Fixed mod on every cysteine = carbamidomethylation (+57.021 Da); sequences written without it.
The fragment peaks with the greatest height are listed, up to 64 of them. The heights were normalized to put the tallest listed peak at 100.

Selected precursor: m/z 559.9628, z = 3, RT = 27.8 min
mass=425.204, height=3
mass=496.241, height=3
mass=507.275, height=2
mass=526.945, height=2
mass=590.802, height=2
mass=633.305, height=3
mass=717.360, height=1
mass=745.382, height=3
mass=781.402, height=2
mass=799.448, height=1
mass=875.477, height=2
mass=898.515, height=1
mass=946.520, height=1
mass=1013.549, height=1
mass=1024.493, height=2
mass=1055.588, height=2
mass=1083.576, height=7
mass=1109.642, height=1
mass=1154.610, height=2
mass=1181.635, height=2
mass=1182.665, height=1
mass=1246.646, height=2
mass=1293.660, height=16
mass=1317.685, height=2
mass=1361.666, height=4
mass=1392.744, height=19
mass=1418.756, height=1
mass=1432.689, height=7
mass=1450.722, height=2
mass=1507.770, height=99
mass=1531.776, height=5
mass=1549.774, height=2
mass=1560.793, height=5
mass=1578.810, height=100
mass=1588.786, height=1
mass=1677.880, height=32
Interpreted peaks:
425.20 y(3) +YDK
496.24 y(4) +A
633.31 y(5) +H
1024.49 y(8) +PFF
590.80 y(9)^2 +R
1392.74 y(11) +VI
1507.77 y(12) +D
1578.81 y(13) +A
526.95 y(13)^3
898.52 b(8)
1531.78 b(13)
745.38 y(12)-H2O^2
1560.79 y(13)-H2O
781.40 y(13)-NH3^2
1677.88 parent
Matches:
- VADVIRPFFHAYDK | 0.99
Precursor error: -0.5 ppm; Bonds covered: 10 of 13

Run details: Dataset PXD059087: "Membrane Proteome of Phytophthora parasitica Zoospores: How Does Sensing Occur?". The material is from Phytophthora nicotianae. Cleavage enzyme: trypsin. Acquisition instrument: timsTOF Pro.